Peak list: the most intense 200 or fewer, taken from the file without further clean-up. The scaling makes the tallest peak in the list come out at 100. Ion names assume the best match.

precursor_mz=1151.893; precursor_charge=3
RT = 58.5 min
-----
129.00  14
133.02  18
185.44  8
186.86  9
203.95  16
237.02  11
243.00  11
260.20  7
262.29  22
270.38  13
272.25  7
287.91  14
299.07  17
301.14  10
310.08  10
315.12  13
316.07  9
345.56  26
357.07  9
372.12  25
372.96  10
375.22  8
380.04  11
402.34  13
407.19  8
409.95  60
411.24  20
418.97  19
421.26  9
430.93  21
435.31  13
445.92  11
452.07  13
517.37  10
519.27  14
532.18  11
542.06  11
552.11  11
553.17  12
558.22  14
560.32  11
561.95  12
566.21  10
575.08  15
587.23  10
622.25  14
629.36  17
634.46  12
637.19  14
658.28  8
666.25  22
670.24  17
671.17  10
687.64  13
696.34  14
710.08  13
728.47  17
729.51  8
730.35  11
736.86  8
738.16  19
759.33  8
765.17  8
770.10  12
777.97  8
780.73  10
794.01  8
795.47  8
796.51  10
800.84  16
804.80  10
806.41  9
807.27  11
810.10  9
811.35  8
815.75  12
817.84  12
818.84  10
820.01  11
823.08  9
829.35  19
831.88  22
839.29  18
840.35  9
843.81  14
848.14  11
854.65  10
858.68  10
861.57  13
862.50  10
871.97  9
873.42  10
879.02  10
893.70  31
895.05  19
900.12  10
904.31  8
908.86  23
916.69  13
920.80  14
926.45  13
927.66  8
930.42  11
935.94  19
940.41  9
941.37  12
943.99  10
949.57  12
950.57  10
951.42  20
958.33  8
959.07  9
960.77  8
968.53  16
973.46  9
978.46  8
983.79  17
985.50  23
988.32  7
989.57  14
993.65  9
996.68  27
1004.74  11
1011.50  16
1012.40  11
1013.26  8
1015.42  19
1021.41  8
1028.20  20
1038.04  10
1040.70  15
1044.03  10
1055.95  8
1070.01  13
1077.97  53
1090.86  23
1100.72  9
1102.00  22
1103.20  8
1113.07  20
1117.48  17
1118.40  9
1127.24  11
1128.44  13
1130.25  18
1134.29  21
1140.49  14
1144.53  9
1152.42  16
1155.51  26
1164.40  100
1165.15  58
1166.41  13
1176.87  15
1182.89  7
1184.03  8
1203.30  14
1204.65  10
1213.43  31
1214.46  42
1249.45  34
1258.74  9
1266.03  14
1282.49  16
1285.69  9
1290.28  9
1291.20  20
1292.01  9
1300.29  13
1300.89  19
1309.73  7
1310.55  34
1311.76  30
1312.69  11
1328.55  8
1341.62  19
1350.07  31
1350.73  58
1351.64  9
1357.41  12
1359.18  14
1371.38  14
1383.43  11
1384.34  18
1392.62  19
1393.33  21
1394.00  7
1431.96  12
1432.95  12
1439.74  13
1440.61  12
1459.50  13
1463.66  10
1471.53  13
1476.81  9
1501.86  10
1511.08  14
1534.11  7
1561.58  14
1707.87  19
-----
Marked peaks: no ion series assigned
Sequence: unassigned
Observed mass: 3452.657 Da

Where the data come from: Proteolysis was carried out with trypsin. Tandem mass spectra were obtained on Orbitrap Fusion by means of HCD fragmentation. Fragments were measured at unit resolution, so match them within 0.5 m/z.